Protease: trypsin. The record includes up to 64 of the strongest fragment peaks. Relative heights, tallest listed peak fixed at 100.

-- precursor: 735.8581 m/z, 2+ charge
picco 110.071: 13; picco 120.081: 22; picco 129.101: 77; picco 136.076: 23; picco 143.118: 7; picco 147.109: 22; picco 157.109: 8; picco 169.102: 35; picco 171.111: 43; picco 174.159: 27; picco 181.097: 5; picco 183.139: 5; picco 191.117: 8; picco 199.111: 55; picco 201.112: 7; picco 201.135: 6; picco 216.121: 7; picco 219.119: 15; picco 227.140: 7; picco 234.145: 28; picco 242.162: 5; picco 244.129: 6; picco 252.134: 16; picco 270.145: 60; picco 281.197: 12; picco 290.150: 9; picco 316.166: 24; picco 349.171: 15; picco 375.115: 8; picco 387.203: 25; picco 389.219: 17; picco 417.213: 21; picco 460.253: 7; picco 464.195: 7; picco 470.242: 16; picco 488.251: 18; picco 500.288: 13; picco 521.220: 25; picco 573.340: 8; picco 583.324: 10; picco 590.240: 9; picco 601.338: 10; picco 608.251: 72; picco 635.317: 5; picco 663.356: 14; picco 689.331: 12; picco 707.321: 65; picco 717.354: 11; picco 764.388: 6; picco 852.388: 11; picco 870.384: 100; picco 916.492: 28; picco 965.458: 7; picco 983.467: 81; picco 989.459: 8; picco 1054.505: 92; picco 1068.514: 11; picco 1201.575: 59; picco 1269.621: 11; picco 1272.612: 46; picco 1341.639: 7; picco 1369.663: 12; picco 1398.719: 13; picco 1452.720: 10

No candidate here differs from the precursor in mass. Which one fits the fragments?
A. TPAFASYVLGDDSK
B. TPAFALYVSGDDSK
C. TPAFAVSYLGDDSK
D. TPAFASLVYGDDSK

Choice B (TPAFALYVSGDDSK). Match counts for b and y ions: 13 for A, 16 for B, 13 for C and 13 for D.

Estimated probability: 99%
Peak identities:
Imm-F: 120.081
y1-H2O: 129.101
Imm-Y: 136.076
a2: 171.111
b2-H2O: 181.097
y2: 234.145
int VSG: 244.129
b3-H2O: 252.134
b3: 270.145
int AFA: 290.150
int PAF: 316.166
y3: 349.171
int SGDD: 375.115
int PAFA: 387.203
a4: 389.219
b4: 417.213
a5: 460.253
y4: 464.195
b5-H2O: 470.242
b5: 488.251
int PAFAL: 500.288
y5: 521.220
a6: 573.340
b6-H2O: 583.324
y6-H2O: 590.240
b6: 601.338
y6: 608.251
y7: 707.321
y8: 870.384
y9-H2O: 965.458
y9: 983.467
y10: 1054.505
y11: 1201.575
y12: 1272.612
y13: 1369.663